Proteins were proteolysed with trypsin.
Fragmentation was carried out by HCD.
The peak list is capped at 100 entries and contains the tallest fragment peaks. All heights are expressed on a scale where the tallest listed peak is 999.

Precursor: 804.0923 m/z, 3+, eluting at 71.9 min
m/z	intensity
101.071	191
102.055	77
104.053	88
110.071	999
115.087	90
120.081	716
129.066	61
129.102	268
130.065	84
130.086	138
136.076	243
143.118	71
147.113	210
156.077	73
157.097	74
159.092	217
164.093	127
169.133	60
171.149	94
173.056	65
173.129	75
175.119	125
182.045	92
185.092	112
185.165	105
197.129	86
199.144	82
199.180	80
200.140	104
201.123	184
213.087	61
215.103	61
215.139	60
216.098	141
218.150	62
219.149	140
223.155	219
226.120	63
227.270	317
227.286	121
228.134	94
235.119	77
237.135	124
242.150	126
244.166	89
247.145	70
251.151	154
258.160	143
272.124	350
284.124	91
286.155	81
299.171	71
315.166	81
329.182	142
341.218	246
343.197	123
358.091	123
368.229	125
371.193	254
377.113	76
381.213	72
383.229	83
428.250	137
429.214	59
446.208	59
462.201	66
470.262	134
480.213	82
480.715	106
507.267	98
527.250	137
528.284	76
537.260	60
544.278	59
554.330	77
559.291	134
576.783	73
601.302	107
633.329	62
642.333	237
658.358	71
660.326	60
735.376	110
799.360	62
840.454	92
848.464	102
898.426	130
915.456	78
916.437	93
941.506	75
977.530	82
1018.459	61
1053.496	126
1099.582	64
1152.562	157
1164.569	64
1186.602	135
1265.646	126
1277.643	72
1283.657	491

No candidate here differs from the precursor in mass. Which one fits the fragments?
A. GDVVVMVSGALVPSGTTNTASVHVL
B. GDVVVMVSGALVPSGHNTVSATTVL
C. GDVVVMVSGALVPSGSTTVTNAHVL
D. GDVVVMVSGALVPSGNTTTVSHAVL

Result: A, GDVVVMVSGALVPSGTTNTASVHVL. Matches among the b and y ions: 14 for A, 10 for B, 11 for C and 10 for D.

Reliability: very high
Marked peaks: imm. M 104.053; imm. H 110.071; b2 173.056; int. SGA 216.098; int. GAL 242.150; b3 272.124; int. VSGA 315.166; int. SGAL 329.182; int. GALV 341.218; a4 343.197; y3 368.229; b4 371.193; b5 470.262; y5 554.330; b6 601.302; y13-H2O++ 633.329; y13++ 642.333; y8 840.454; b10 915.456; y9 941.506; y11 1099.582; y12 1186.602; y13-H2O 1265.646; y13 1283.657